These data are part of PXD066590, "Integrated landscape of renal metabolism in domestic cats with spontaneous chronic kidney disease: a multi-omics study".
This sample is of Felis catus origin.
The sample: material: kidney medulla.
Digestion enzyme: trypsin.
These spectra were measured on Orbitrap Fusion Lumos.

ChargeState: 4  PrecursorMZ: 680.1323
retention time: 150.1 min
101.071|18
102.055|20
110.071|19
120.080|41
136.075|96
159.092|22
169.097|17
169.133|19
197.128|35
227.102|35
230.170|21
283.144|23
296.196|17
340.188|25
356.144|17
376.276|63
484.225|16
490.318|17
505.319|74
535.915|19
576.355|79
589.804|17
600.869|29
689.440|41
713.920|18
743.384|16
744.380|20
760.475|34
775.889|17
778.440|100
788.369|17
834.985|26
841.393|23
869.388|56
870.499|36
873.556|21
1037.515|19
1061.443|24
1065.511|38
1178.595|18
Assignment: AWRDPNEPVLLEEPVVLALAEK(tmt)
Posterior probability: 90%
PTMs: a TMT 6/10/11-plex tag on K22
Elemental formula: C122[13C]4H202N29[15N]O36
Share of listed intensity explained: 47%
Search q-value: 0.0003
Measured neutral mass: 2716.500 Da
Residues whose order the peaks leave open: A1-E7, P8-V9, E12-V16
Ion assignments: E immonium (102.055) | W immonium (159.092) | cleaved tag (230.170) | int(PVV) (296.196) | int(EEP) (356.144) | y1 (376.276) | y2 (505.319) | y3 (576.355) | b10 2+ (589.804) | y4 (689.440) | y11 2+ (713.920) | y5 (760.475) | a7 (841.393) | b7 (869.388) | y6 (873.556) | a9 (1037.515) | b9 (1065.511) | b10 (1178.595)